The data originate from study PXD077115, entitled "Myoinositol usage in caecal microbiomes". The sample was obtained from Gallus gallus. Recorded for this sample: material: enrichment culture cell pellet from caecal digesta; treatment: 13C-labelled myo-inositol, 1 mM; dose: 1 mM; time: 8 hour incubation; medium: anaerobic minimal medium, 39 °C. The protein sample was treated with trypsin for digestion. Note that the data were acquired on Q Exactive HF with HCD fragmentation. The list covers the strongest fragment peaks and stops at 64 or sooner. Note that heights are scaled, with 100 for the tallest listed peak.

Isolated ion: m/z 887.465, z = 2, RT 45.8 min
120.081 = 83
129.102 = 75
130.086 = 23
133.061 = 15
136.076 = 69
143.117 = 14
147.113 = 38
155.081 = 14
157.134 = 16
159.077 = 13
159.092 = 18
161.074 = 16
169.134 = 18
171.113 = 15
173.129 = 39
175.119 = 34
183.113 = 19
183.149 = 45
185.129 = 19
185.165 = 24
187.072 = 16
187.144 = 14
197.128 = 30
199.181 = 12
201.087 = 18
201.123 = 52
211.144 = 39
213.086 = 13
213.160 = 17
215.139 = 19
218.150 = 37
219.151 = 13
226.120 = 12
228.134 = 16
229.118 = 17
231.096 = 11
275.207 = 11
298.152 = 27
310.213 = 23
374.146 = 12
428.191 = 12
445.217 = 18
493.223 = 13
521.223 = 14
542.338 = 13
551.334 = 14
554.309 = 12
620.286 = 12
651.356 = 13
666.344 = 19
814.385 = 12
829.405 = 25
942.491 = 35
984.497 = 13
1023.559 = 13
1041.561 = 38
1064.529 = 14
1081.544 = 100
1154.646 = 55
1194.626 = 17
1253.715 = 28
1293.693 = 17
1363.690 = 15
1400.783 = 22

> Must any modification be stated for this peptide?
Modifications to report: none.

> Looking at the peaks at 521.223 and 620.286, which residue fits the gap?
The spacing of 99.063 matches valine (V), whose residue mass is 99.068.

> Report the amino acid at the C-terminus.
K, lysine.

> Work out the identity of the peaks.
120.081 [imm(F)]; 129.102 [y1-H2O+]; 130.086 [y1-NH3+]; 136.076 [imm(Y)]; 147.113 [y1+]; 161.074 [a2+]; 275.207 [y2+]; 374.146 [b5+]; 493.223 [a6+]; 521.223 [b6+]; 620.286 [b7+]; 666.344 [y5+]; 829.405 [y6+]; 942.491 [y7+]; 1023.559 [y8-H2O+]; 1041.561 [y8+]; 1154.646 [y9+]; 1253.715 [y10+]; 1400.783 [y11+]

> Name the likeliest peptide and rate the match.
GMGGAFVLVLYDEFKK
Match confidence: secure

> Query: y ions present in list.
y1, y2, y5, y6, y7, y8, y9, y10 and y11.